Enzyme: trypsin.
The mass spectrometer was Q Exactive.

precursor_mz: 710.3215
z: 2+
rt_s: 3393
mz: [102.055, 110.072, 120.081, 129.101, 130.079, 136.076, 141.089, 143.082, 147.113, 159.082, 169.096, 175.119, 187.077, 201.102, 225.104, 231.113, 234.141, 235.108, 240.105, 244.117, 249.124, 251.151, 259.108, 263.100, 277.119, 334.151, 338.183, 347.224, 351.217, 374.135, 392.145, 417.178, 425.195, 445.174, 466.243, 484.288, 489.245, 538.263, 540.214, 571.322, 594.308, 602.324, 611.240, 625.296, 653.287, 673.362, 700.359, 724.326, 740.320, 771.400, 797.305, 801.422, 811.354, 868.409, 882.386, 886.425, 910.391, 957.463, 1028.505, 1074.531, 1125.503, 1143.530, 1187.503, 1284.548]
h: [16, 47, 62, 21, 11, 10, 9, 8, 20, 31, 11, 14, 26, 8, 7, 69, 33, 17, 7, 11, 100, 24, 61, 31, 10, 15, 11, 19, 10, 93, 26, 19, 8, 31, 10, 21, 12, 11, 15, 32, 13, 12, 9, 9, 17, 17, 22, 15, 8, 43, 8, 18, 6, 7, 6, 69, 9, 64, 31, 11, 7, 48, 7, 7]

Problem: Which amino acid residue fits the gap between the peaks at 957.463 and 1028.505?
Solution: The gap comes to 71.042. The residue that fits is alanine (A), residue mass 71.037.

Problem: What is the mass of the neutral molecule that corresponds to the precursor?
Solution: Mass (neutral) 1418.628 Da, computed as (m/z − 1.00728) × 2.

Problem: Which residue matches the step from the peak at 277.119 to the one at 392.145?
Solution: That is a gap of 115.026, so it matches aspartate (D) (residue mass 115.027).

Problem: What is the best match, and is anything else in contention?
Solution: EFDAADAESHLSK
Estimated probability: 99%

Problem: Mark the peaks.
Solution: a1 at 102.055 | immonium H at 110.072 | immonium F at 120.081 | y1-H2O at 129.101 | int(AA) at 143.082 | y1 at 147.113 | a2 at 249.124 | int(HL) at 251.151 | b2-H2O at 259.108 | b2 at 277.119 | int(SHL) at 338.183 | y3 at 347.224 | b3-H2O at 374.135 | b3 at 392.145 | b4-H2O at 445.174 | y4 at 484.288 | y5 at 571.322 | y6 at 700.359 | y7 at 771.400 | y8-H2O at 868.409 | y8 at 886.425 | y9 at 957.463 | y10 at 1028.505 | y11 at 1143.530

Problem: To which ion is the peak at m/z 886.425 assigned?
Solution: m/z 886.425 is y8: the last 8 residues (DAESHLSK), charge 1+.

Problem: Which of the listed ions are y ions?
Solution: y1, y3, y4, y5, y6, y7, y8, y9, y10 and y11.

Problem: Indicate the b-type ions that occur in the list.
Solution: b2 and b3.